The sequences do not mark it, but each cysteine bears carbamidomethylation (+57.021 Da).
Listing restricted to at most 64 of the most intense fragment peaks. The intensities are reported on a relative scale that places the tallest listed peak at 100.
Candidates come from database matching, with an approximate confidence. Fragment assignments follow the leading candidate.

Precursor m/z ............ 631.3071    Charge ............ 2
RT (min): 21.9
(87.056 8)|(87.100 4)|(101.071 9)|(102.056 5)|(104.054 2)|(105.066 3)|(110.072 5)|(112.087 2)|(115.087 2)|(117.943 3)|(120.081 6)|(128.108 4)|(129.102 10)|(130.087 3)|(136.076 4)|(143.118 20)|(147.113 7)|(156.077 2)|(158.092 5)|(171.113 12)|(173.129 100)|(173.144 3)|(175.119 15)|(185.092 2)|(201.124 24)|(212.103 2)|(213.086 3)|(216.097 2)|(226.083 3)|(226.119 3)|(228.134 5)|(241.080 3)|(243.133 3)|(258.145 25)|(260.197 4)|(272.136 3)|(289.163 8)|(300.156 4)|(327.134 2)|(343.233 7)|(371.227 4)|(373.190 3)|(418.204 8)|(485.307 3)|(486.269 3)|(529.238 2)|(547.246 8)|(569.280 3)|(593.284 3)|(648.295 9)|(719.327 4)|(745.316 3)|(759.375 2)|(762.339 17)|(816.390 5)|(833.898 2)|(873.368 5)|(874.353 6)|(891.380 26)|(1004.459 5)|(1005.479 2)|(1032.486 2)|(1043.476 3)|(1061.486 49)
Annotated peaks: [(175.119, "y1 +R"), (289.163, "y2 +N"), (418.204, "y3 +E"), (547.246, "y4 +E"), (648.295, "y5 +T"), (762.339, "y6 +N"), (891.380, "y7 +E"), (1004.459, "y8 +L"), (1061.486, "y9 +G"), (201.124, "b2 +SI"), (258.145, "b3 +G"), (371.227, "b4 +L"), (158.092, "y1-NH3"), (272.136, "y2-NH3"), (529.238, "y4-H2O"), (745.316, "y6-NH3"), (873.368, "y7-H2O"), (874.353, "y7-NH3"), (1043.476, "y9-H2O"), (173.129, "a2"), (343.233, "a4"), (143.118, "IG-CO internal"), (171.113, "IG internal"), (216.097, "NT internal"), (243.133, "LE internal"), (300.156, "GLE internal"), (87.056, "immonium N"), (102.056, "immonium E"), (112.087, "immonium R-NH3")]
Proposed sequence: SIGLENTEENR, firm
Modified residues: none; Calculated monoisotopic mass: 1260.5946 Da; Share of listed intensity explained: 76%; Bonds covered: 9 of 10; Observed mass: 1260.600 Da; Specificity: one end was not made by the enzyme

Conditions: enzyme=trypsin. The method of fragmentation was HCD.